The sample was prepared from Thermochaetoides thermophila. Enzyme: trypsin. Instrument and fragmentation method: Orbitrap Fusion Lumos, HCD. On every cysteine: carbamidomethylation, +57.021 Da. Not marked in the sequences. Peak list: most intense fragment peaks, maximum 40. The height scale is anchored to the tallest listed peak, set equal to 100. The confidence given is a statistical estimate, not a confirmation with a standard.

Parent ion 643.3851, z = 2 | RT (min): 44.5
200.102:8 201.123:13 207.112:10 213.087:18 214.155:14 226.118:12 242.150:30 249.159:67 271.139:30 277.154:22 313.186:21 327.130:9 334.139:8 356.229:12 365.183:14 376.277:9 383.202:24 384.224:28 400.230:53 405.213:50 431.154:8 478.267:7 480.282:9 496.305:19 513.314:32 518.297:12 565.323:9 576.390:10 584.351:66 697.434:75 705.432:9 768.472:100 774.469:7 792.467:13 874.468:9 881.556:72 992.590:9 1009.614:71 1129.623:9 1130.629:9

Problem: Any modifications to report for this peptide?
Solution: No, there is none to report.

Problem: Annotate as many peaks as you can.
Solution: 768.472 (y7), 697.434 (y6), 881.556 (y8), 1009.614 (y9), 249.159 (a2), 584.351 (y5), 400.230 (y3), 405.213 (b3), 513.314 (y4), 242.150 (internal IQ), 383.202 (y3-17), 277.154 (b2), 313.186 (internal QLA), 214.155 (internal IQ-28), 518.297 (b4), 226.118 (internal PQ), 992.590 (y9-17)

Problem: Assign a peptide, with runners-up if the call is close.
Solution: YIQLALALPQR, secure, 99%

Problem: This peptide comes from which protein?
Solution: Putative ribosomal protein (CTHT_0054420, G0SBQ6, Chaetomium thermophilum), residues 43 to 53.

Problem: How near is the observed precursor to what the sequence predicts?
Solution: theoretical_mz=643.3850; error=+0.2 ppm.